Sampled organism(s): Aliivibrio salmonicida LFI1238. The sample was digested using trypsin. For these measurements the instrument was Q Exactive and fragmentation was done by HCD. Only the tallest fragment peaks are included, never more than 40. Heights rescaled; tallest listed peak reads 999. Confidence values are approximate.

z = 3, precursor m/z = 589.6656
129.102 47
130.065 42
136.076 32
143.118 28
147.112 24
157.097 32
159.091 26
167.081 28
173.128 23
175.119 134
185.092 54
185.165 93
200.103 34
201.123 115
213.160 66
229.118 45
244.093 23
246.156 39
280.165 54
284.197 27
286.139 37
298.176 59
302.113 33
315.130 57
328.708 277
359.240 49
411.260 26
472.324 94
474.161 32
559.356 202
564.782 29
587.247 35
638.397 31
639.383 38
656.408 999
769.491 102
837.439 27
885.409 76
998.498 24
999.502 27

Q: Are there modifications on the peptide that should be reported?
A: The answer is no.

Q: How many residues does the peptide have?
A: The peptide has 16 residues.

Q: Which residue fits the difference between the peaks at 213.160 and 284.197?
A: With a residue mass of 71.037, alanine (A) matches the gap of 71.037.

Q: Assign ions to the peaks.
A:
- int(PS-CO), 157.097
- imm. W, 159.091
- int(PS-H2O), 167.081
- int(SL-CO), 173.128
- y1+, 175.119
- int(PS), 185.092
- a2+, 185.165
- int(AQ), 200.103
- int(SL), 201.123
- b2+, 213.160
- int(QD), 244.093
- y2+, 246.156
- int(IPS-H2O), 280.165
- b3+, 284.197
- int(DGI), 286.139
- int(IPS), 298.176
- int(DW), 302.113
- int(AQD), 315.130
- y6++, 328.708
- y3+, 359.240
- int(IIPS), 411.260
- y4+, 472.324
- int(DWDG), 474.161
- y5+, 559.356
- y6-H2O+, 638.397
- y6-NH3+, 639.383
- y6+, 656.408
- y7+, 769.491
- b8+, 885.409
- b9+, 998.498
- b9+ M+1, 999.502

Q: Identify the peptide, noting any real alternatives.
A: IVAQDWDGIIPSLLAR
Probability: 99%

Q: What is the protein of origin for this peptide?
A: Arginine/ornithine periplasmic binding protein-dependent transporter (aotJ, B6EH61), residues 68 to 83.

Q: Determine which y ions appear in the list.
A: y1, y2, y3, y4, y5, y6 and y7.

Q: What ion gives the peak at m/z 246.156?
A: The identity of the m/z 246.156 peak is y2+: the last 2 residues (AR), charge 1+.